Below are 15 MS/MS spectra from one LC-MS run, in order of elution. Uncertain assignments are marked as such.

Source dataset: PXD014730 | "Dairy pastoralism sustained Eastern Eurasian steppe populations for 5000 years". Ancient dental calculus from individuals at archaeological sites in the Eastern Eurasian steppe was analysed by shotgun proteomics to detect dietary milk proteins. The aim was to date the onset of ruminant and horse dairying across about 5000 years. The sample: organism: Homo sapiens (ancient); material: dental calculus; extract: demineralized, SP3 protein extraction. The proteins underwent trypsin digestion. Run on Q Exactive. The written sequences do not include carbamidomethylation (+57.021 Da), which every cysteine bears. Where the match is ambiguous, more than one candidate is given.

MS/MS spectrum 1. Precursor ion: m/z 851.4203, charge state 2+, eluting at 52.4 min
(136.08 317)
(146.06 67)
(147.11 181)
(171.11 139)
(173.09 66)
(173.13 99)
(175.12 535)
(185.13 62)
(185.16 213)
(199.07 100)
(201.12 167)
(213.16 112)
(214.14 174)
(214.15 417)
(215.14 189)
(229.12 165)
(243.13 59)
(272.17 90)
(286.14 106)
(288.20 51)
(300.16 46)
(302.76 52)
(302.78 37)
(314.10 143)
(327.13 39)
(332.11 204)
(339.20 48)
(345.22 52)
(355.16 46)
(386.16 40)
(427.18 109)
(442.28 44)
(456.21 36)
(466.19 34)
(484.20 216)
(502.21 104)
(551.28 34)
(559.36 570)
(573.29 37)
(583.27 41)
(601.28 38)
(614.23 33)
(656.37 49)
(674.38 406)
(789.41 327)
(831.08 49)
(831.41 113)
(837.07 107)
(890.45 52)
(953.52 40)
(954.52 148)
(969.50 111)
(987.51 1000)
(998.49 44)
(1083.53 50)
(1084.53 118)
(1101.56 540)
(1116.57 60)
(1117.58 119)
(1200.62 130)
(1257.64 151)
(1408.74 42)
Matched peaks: none
Suggested sequence: no confident match

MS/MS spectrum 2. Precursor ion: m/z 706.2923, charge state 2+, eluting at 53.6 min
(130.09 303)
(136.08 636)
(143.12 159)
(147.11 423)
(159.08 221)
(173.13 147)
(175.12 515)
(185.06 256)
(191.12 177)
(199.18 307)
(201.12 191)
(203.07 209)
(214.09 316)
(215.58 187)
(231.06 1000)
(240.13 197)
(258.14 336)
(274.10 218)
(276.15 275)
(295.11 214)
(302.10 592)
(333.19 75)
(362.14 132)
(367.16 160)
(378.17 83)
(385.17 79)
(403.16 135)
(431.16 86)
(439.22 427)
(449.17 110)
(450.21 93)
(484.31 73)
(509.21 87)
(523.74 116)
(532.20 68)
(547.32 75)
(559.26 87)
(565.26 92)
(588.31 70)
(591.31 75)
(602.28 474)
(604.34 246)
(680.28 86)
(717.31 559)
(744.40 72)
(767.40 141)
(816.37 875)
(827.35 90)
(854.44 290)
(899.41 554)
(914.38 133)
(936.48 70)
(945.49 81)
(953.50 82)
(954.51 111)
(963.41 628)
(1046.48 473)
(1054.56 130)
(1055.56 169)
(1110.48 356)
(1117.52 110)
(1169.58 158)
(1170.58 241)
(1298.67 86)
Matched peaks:
147.11 → y1 +K
276.15 → y2 +E
439.22 → y3 +Y
602.28 → y4 +Y
717.31 → y5 +D
816.37 → y6 +V
963.41 → y7 +M[Oxidation]
1110.48 → y8 +F
231.06 → b2 +DN[Deamidated]
302.10 → b3 +A
449.17 → b4 +F
130.09 → y1-NH3
258.14 → y2-H2O
899.41 → y7-CH4SO
1046.48 → y8-CH4SO
1117.52 → y9-CH4SO
431.16 → b4-H2O
532.20 → b5-CH4SO
203.07 → a2
274.10 → a3
295.11 → internal-FM[Oxidation]
362.14 → internal-M[Oxidation]VD
378.17 → internal-VDY
509.21 → internal-FM[Oxidation]VD
136.08 → Imm-Y
Suggested sequence: DN[Deamidated]AFM[Oxidation]VDYYEK, probability 98%

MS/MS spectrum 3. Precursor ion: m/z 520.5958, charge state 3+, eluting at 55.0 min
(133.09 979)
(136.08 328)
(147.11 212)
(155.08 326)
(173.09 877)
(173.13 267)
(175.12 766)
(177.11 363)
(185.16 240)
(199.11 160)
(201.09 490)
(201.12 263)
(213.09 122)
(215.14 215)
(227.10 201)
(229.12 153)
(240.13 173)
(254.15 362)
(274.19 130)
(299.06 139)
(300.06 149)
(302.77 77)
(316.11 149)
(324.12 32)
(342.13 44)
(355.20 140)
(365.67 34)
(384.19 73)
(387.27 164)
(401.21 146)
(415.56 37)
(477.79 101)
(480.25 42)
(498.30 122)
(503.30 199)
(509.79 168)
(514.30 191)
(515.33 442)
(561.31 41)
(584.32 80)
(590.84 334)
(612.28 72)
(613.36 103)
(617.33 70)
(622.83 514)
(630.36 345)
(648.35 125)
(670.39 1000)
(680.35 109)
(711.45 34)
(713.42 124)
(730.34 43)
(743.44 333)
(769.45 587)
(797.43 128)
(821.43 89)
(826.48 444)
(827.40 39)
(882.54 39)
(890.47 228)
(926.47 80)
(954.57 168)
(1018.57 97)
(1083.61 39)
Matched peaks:
175.12 → y1 +R
274.19 → y2 +V
387.27 → y3 +L
515.33 → y4 +Q
630.36 → y5 +N[Deamidated]
743.44 → y6 +L
890.47 → y7 +M[Oxidation]
1018.57 → y8 +K
509.79 → y8^2
622.83 → y10^2 +PE
415.56 → y10^3
680.35 → y11^2 +D
201.09 → b2 +AE
316.11 → b3 +D
498.30 → y4-NH3
826.48 → y7-CH4SO
954.57 → y8-CH4SO
477.79 → y8-CH4SO^2
1083.61 → y9-CH4SO
590.84 → y10-CH4SO^2
648.35 → y11-CH4SO^2
173.09 → a2
324.12 → internal-EDP-H2O
342.13 → internal-EDP
355.20 → internal-PEK
730.34 → internal-PEKM[Oxidation]LN[Deamidated]
Suggested sequence: AEDPEKM[Oxidation]LN[Deamidated]QLVR, probability 99%

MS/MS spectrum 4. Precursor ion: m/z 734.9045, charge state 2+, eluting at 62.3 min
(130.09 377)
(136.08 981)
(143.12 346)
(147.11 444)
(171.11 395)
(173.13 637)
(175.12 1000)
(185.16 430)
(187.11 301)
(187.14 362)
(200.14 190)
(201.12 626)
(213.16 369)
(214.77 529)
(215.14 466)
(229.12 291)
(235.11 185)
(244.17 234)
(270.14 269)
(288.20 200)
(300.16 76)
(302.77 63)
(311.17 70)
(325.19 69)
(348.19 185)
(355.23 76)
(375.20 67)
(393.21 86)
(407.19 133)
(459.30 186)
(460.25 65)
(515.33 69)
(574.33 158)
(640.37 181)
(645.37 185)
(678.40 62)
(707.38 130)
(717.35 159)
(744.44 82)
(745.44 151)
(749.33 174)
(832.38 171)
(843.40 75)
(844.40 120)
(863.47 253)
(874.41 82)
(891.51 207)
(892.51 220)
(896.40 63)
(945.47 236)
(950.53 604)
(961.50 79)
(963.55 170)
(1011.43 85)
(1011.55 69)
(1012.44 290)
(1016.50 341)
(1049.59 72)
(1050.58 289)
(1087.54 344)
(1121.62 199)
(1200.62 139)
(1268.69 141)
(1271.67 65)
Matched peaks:
147.11 → y1 +K
459.30 → y4 +GVR
574.33 → y5 +D
645.37 → y6 +A
744.44 → y7 +V
891.51 → y8 +F
1049.59 → y10 +SA
201.12 → b2 +SL
348.19 → b3 +F
130.09 → y1-NH3
173.13 → a2
892.51 → y8 M+1
1050.58 → y10 M+1
Suggested sequence: SLFASAFVADGVRK as its M+1 isotope, probability 99%

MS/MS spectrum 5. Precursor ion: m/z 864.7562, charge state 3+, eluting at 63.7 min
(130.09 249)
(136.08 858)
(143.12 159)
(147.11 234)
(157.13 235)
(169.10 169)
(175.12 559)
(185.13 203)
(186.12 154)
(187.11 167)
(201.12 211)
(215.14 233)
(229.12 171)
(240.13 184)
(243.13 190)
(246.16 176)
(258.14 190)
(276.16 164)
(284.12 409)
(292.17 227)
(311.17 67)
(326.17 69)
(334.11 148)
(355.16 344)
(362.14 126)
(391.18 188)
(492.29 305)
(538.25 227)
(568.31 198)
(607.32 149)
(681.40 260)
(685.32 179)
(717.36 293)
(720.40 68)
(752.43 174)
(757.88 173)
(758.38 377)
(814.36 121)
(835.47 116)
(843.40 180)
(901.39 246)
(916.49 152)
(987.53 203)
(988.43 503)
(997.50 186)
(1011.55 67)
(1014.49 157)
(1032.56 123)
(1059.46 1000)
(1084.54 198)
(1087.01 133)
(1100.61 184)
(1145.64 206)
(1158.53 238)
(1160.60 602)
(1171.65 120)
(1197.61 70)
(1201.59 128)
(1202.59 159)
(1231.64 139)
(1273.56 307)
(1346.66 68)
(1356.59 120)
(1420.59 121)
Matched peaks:
147.11 → y1 +K
276.16 → y2 +E
391.18 → y3 +D
538.25 → y4 +F
685.32 → y5 +F
814.36 → y6 +E
901.39 → y7 +S
988.43 → y8 +S
1059.46 → y9 +A
1158.53 → y10 +V
1273.56 → y11 +D
1420.59 → y12 +M[Oxidation]
916.49 → b9
987.53 → b10 +A
1100.61 → b11 +L
1171.65 → b12 +A
717.36 → b14^2 +M[Oxidation]D
130.09 → y1-NH3
258.14 → y2-H2O
1356.59 → y12-CH4SO
758.38 → b15-NH3^2
157.13 → internal-AL-CO
185.13 → internal-AL
186.12 → internal-GK
292.17 → internal-YK
334.11 → internal-AM[Oxidation]D
362.14 → internal-M[Oxidation]DV
568.31 → internal-PGKDVA
136.08 → Imm-Y
Suggested sequence: AGYKPGKDVALAM[Oxidation]DVASSEFFDEK as its M+1 isotope, probability 99%

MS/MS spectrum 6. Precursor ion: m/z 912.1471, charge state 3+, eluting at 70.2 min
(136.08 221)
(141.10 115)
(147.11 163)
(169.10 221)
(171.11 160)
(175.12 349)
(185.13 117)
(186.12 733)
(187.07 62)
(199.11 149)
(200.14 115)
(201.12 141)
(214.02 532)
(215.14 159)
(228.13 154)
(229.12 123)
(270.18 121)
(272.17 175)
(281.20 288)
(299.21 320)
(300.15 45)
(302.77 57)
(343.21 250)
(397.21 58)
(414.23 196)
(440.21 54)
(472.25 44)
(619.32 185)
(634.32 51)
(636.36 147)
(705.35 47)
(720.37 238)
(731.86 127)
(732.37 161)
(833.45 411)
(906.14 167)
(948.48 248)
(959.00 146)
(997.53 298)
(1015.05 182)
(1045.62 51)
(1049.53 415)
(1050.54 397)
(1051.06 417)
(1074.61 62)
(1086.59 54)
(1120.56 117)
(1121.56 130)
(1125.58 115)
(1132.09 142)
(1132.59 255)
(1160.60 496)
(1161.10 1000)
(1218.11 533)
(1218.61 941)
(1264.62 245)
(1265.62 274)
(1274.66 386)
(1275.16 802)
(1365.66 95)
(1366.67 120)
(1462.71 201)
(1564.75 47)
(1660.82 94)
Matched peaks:
175.12 → y1 +R
272.17 → y2 +P
343.21 → y3 +A
472.25 → y4 +E
619.32 → y5 +F
720.37 → y6 +T
833.45 → y7 +L
948.48 → y8 +D
1049.53 → y9 +T
1120.56 → y10 +A
1264.62 → y12 +GS
1365.66 → y13 +T
1462.71 → y14 +P
731.86 → y14^2
186.12 → b2 +GK
299.21 → b3 +L
414.23 → b4 +D
634.32 → b6 +GY
705.35 → b7 +A
169.10 → b2-NH3
281.20 → b3-H2O
141.10 → b3-H2O^2
397.21 → b4-NH3
199.11 → b4-NH3^2
997.53 → b20-H2O^2
136.08 → Imm-Y
732.37 → y14^2 M+1
1121.56 → y10 M+1
1265.62 → y12 M+1
1366.67 → y13 M+1
Suggested sequence: GKLDGYALRVPVPTGSATDLTFEAPR as its M+3 isotope, probability 90%

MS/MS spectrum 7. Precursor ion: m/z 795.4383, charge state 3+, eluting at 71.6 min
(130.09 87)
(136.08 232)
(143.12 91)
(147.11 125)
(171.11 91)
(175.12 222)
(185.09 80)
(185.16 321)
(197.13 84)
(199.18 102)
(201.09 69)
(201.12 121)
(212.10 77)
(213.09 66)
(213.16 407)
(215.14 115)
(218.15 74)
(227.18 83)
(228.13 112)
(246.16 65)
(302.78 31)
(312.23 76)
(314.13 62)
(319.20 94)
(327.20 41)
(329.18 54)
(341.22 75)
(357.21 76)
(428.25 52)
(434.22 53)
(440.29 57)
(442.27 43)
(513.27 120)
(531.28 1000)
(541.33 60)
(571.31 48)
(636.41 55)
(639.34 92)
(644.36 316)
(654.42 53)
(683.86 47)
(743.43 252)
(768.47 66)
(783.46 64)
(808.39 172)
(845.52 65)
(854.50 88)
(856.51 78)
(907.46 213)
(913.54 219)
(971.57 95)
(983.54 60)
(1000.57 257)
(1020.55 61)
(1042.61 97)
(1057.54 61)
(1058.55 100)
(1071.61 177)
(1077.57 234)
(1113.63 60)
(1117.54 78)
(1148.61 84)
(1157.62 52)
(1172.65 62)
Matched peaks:
147.11 → y1 +K
218.15 → y2 +A
319.20 → y3 +T
434.22 → y4 +D
531.28 → y5 +P
644.36 → y6 +I
743.43 → y7 +V
856.51 → y8 +L
913.54 → y9 +G
1000.57 → y10 +S
1071.61 → y11 +A
1172.65 → y12 +T
213.16 → b2 +IV
312.23 → b3 +V
440.29 → b4 +Q
541.33 → b5 +T
783.46 → b7 +VE[Methyl]
854.50 → b8 +A
983.54 → b9 +E
130.09 → y1-NH3
201.12 → y2-NH3
513.27 → y5-H2O
1077.57 → y21-H2O^2
185.16 → a2
143.12 → internal-GL-CO
171.11 → internal-GL
185.09 → internal-PD-CO
201.09 → internal-AE
213.09 → internal-PD
228.13 → internal-VQ
314.13 → internal-PDT
327.20 → internal-VVQ
329.18 → internal-VQT
357.21 → internal-SGLV
428.25 → internal-VVQT
Suggested sequence: IVVQTVE[Methyl]AEQTTASGLVIPDTAK, probability 30%

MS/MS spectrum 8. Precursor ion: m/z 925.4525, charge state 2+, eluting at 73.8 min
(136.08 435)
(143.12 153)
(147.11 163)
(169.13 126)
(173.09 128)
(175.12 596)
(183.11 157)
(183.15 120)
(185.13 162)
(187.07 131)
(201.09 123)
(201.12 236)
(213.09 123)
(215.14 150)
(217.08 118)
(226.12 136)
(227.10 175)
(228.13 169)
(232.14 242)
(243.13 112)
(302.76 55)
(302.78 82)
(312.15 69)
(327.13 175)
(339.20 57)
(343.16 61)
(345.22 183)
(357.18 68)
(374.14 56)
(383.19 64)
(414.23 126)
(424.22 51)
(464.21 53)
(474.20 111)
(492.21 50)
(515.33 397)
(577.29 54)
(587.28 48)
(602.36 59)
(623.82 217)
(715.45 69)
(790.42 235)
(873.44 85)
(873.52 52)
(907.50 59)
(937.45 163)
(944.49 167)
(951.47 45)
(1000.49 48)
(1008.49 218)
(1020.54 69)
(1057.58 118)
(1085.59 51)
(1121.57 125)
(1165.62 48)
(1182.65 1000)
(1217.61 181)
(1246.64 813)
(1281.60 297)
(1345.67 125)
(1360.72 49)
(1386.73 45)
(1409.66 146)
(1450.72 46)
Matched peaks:
175.12 → y1 +R
232.14 → y2 +G
345.22 → y3 +L
515.33 → y5 +GL
790.42 → y7 +GW[Dioxidation]
937.45 → y8 +M[Oxidation]
1008.49 → y9 +A
1121.57 → y10 +L
1281.60 → y11 +C
1409.66 → y12 +Q
944.49 → y9-CH4SO
1057.58 → y10-CH4SO
1217.61 → y11-CH4SO
1345.67 → y12-CH4SO
424.22 → b5-NH3
143.12 → a2
Suggested sequence: LGNGVQCLAM[Oxidation]GW[Dioxidation]GLLGR, probability 85%

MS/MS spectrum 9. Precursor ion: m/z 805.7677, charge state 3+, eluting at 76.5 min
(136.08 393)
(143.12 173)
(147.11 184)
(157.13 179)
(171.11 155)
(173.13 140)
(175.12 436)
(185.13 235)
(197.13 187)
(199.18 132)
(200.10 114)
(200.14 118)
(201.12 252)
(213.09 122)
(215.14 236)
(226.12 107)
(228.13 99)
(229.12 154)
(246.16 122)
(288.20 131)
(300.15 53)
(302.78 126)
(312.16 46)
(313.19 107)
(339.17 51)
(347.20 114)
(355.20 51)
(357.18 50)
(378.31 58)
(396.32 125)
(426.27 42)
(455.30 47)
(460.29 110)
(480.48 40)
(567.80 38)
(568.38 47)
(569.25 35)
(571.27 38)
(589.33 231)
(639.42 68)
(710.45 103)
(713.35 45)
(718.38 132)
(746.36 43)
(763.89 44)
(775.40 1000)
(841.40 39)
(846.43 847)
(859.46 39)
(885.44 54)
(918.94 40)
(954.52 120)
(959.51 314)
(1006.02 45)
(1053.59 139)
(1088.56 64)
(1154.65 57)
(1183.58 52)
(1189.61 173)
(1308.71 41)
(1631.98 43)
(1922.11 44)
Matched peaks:
175.12 → y1 +R
246.16 → y2 +A
347.20 → y3 +T
460.29 → y4 +I
589.33 → y5 +E
718.38 → y6 +E
775.40 → y7 +G
846.43 → y8 +A
959.51 → y9 +L
1088.56 → y10 +E
1189.61 → y11 +T
200.14 → b2 +AK
455.30 → b5 +LAA
568.38 → b6 +L
639.42 → b7 +A
710.45 → b8 +A
954.52 → b10 +ED
1053.59 → b11 +V
1154.65 → b12 +T
1308.71 → b14-H2O
157.13 → internal-LA-CO
173.13 → internal-VT-CO
185.13 → internal-LA
197.13 → internal-IT-H2O
201.12 → internal-VT
215.14 → internal-IT
Suggested sequence: AKLAALAAEDVTATELAGEEITAR as its M+1 isotope, probability 99%

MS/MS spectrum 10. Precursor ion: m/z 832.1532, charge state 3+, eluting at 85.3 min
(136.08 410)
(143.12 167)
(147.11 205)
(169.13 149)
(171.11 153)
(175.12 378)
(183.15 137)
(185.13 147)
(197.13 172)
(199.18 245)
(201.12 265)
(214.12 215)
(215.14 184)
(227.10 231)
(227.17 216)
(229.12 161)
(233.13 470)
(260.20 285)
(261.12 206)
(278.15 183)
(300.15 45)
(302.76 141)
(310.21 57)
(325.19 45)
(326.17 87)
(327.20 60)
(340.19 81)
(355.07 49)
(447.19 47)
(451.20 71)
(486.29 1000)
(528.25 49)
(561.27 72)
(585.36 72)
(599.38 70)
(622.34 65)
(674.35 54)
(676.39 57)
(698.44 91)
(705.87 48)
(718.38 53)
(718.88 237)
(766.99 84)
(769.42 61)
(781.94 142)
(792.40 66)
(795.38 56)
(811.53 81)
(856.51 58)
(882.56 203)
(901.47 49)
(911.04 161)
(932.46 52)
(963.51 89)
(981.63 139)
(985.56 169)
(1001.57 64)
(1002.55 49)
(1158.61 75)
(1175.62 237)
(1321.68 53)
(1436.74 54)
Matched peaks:
147.11 → y1 +K
260.20 → y2 +L
486.29 → y4 +PE
599.38 → y5 +L
698.44 → y6 +V
811.53 → y7 +L
882.56 → y8 +A
981.63 → y9 +V
214.12 → b3 +AAA
327.20 → b4 +L
310.21 → internal-VLP
340.19 → internal-LPE
Suggested sequence: AAALNMIPTKTGAAQAVALVLPELK as its M+3 isotope, probability 85%

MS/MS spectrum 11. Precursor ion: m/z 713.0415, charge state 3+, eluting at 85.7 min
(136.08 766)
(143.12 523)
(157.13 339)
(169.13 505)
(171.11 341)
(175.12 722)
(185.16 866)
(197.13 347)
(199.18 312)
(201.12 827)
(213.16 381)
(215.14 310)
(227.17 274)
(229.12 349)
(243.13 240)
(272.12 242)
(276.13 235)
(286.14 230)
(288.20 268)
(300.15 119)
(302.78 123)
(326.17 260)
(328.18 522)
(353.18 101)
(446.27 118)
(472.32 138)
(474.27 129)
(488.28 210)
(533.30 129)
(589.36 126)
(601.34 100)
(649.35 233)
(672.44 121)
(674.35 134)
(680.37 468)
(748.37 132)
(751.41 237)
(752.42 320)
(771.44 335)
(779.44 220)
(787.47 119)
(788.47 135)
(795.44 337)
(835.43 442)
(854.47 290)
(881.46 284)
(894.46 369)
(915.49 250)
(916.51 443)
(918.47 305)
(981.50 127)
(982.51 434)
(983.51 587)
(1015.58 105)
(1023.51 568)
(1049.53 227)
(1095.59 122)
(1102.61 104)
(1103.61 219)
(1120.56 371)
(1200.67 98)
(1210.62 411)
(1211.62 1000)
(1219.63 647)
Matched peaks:
175.12 → y1 +R
288.20 → y2 +L
472.32 → y4 +AI
672.44 → y6 +TV
787.47 → y7 +D
916.51 → y8 +E
1015.58 → y9 +V
1102.61 → y10 +S
276.13 → b2 +FQ
788.47 → y7 M+1
1103.61 → y10 M+1
Suggested sequence: FQQ[Deamidated]VFVGEPSVEDTVAILR as its M+2 isotope, probability 75%; FQQVFVGEPSVEDTVAILR as its M+3 isotope, probability 10%

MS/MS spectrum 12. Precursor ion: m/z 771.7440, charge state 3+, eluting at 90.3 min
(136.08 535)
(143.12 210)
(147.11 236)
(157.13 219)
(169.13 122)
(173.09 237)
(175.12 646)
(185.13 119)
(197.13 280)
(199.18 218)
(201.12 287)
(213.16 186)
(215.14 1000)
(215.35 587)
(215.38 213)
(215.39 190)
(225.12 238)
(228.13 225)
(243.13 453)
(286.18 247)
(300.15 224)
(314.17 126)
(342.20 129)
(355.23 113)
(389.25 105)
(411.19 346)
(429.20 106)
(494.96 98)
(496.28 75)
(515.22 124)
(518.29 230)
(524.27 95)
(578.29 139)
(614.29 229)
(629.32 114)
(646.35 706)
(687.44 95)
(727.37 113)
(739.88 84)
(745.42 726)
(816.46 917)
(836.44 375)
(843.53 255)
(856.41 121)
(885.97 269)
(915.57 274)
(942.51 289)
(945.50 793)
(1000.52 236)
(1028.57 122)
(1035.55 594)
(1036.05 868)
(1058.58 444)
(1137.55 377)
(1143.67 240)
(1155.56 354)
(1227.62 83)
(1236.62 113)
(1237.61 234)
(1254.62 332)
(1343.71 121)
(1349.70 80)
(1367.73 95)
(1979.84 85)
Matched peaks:
175.12 → y1 +R
389.25 → y3 +LT
518.29 → y4 +E
646.35 → y5 +Q
745.42 → y6 +V
816.46 → y7 +A
945.50 → y8 +E
1058.58 → y9 +L
1343.71 → y12 +GEV
836.44 → y15^2 +GRD
885.97 → y16^2 +V
942.51 → y17^2 +L
1035.55 → y19^2 +AD
243.13 → b2 +EL
314.17 → b3 +A
429.20 → b4 +D
1155.56 → b11
578.29 → b11^2
1254.62 → b12 +V
629.32 → y5-NH3
225.12 → b2-H2O
411.19 → b4-H2O
524.27 → b5-H2O
1137.55 → b11-H2O
1236.62 → b12-H2O
1237.61 → b12-NH3
1349.70 → b13-H2O
739.88 → b14-H2O^2
215.14 → a2
286.18 → a3
157.13 → internal-LA-CO
185.13 → internal-LA
213.16 → internal-LV
228.13 → internal-VQ
300.15 → internal-LAD
342.20 → internal-EVL
1036.05 → y19^2 M+1
Suggested sequence: ELADLVGRDGEVLEAVQELTR as its M+1 isotope, probability 99%

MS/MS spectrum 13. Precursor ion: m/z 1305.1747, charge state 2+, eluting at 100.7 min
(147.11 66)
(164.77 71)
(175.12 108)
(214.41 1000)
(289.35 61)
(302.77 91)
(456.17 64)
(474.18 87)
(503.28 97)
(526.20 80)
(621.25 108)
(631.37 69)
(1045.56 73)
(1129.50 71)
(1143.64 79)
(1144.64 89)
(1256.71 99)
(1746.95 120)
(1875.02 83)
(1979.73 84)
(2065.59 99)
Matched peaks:
147.11 → y1 +K
503.28 → y5
631.37 → y6 +K
1143.64 → y11
1256.71 → y12 +L
474.18 → b5
621.25 → b6 +F
456.17 → b5-H2O
1144.64 → y11 M+1
Suggested sequence: TDADAFLGAFQDVLVENVAKGEAVK as its M+2 isotope, probability 90%

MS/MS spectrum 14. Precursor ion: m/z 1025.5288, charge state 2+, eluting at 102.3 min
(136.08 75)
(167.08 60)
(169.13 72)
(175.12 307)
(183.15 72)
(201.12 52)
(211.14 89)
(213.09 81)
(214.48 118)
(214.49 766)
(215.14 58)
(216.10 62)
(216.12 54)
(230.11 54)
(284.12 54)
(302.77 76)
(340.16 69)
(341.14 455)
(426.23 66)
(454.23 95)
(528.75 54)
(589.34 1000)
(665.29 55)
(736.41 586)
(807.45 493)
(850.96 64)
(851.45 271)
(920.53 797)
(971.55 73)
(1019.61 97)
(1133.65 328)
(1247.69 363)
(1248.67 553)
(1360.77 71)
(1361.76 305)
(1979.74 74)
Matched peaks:
175.12 → y1 +R
589.34 → y5
736.41 → y6 +F
807.45 → y7 +A
920.53 → y8 +L
1019.61 → y9 +V
1133.65 → y10 +N
1248.67 → y11 +N[Deamidated]
1361.76 → y12 +I
850.96 → y15^2 +PNQ
340.16 → internal-PNQ
Suggested sequence: SDFPNQIN[Deamidated]NVLAFPGLFR, probability 85%; SDFPN[Deamidated]QINNVLAFPGLFR, probability 5%

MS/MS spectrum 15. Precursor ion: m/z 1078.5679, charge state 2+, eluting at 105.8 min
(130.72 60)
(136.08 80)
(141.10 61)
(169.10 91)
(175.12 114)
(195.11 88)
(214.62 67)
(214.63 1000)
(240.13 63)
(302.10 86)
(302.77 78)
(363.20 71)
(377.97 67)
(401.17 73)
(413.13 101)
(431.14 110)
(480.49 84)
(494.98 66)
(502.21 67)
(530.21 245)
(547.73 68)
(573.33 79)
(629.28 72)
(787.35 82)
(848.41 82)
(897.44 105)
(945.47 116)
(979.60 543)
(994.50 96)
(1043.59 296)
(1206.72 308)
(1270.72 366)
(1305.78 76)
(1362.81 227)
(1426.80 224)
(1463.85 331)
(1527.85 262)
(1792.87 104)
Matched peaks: none
Suggested sequence: no reliable match